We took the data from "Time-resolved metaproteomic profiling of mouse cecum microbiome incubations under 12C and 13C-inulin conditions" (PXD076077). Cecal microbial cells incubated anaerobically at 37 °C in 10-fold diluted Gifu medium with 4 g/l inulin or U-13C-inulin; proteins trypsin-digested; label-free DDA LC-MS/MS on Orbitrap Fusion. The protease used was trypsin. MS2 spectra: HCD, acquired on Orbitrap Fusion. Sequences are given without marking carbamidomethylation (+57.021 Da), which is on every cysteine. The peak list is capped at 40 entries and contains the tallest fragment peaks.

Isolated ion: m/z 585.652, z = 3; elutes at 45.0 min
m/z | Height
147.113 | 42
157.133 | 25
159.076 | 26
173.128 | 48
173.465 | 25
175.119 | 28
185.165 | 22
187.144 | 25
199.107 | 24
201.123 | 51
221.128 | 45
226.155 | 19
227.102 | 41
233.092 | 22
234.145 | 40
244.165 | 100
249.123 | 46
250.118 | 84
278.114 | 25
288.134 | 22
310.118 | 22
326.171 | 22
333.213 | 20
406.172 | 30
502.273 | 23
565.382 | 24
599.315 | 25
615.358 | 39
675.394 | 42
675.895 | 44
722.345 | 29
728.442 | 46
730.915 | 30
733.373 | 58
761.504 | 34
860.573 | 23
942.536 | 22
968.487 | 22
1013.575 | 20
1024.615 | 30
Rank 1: NYQPEVTVQHILVSK, 90%
PTMs: none; Elemental formula: C79H127N21O24; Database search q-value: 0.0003; Neutral mass: 1753.934 Da
Identified fragments:
y_1 147.113
y_2 234.145
a_2 250.118
b_2 278.114
internal-PEV 326.171
y_3 333.213
b_3 406.172
y_12^2 675.394
y_12^2 M+1 675.895
y_13-NH3^2 730.915
y_9 1024.615